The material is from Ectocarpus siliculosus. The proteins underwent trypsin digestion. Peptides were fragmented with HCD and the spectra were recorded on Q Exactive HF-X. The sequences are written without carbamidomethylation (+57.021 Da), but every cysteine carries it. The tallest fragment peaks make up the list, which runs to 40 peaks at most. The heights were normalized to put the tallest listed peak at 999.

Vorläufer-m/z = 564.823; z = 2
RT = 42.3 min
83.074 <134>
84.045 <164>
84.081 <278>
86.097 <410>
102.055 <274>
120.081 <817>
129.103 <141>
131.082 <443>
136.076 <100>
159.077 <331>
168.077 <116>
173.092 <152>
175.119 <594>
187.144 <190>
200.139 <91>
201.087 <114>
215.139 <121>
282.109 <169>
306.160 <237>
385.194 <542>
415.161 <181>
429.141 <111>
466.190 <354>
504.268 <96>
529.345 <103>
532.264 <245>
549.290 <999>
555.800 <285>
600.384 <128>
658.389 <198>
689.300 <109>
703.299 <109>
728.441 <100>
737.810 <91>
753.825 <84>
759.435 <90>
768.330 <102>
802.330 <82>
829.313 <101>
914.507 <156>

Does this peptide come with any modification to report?
No.

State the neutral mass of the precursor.
Evaluating 2 × (m/z − 1.00728) gives 1127.631 Da.

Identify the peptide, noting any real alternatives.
{"LTGEQAAVALR": "99%"}

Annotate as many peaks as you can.
immonium E-H2O at 84.045 | immonium L/I at 86.097 | immonium E at 102.055 | y1 at 175.119 | a2 at 187.144 | b2 at 215.139 | y5 at 529.345 | y6 at 600.384 | y7 at 728.441 | y9 at 914.507

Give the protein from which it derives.
Similar to intersectin 2 (Esi_0077_0075, D8LSX2), residues 315 to 325.

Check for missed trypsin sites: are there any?
Zero missed sites.